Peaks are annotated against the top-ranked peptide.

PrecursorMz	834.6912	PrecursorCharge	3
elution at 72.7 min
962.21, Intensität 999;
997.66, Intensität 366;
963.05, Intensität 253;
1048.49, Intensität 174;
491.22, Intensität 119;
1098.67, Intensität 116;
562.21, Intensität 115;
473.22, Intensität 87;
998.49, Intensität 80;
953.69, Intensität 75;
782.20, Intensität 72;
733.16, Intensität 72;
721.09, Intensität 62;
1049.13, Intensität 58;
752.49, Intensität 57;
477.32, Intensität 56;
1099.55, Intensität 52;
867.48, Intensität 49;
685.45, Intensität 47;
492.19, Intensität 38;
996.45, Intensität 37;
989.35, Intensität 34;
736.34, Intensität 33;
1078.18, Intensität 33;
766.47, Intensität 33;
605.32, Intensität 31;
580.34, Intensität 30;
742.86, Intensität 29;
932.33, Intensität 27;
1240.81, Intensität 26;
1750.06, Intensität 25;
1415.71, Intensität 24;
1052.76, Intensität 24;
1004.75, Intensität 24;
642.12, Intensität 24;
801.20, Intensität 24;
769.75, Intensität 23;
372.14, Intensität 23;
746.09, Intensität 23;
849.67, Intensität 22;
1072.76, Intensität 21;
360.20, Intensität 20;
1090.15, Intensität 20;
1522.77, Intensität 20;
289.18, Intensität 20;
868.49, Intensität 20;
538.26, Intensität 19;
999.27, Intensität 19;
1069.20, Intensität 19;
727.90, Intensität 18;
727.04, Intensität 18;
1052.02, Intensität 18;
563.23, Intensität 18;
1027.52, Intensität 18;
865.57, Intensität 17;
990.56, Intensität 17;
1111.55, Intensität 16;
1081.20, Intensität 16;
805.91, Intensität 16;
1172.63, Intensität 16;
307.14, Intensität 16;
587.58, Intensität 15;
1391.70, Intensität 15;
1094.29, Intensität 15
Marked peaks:
ion	m/z
y(4)	477.32
y(5) +Q	605.32
y(6) +F	752.49
y(7) +D	867.48
y(8) +E	996.45
y(9) +D	1111.55
y(16) 2+	962.21
y(17) 2+ +A	997.66
y(19) 2+ +TT	1098.67
b(2) +(+27.99)-MF	307.14
b(5) +TTA	580.34
b(12)	1391.70
b(18) 2+	1078.18
b(2)-H2O	289.18
b(4)-H2O	491.22
b(5)-H2O	562.21
b(4)-H2O isotope	492.19
b(5)-H2O isotope	563.23
y(7) isotope	868.49
Sequence: (+27.99)-MFTTAPDQVDKEDEDFQESNK (80%); alternatively something unlisted (20%)

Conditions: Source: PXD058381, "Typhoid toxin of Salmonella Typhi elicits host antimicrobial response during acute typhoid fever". This sample is of Homo sapiens origin. Experimental condition: material: blood plasma, immunodepleted of 14 abundant proteins. Cleaved with trypsin. For these measurements the instrument was LTQ Orbitrap Elite and fragmentation was done by CID. MS2 resolution: low (0.5 m/z tolerance).